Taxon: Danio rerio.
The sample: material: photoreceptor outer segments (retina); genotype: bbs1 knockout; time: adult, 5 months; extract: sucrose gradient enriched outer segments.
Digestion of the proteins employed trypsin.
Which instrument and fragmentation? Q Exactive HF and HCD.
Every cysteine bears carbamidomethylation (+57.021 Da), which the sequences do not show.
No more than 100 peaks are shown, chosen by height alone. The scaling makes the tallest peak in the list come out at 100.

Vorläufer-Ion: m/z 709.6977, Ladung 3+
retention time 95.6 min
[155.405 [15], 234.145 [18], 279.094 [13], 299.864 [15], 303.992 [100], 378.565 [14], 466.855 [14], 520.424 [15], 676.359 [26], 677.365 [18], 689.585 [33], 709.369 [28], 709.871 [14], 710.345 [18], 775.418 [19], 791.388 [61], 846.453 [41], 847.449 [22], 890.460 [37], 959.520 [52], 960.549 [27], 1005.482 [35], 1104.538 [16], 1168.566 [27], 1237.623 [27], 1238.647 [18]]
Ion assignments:
ion	m/z
y8	791.388
b8	959.520
b7	846.453
y9	890.460
y10	1005.482
b10	1237.623
y11	1168.566
y7	676.359
b7 iso1	847.449
b6	775.418
y7 iso1	677.365
y2	234.145
Sequences that fit:
#1 KLEWAFALYDVDGNGTISK, probability 0.90
Modified residues: none; Elemental formula: C98H147N23O30; Intensity explained: 53%; Bonds covered: 8 of 18; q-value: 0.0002; Protein: Recoverin a (rcvrna, Q4V8S2); Protein positions: 101-119; Protein's organism: Danio rerio; Order taken from the database: K1-F6, G13-I17, S18-K19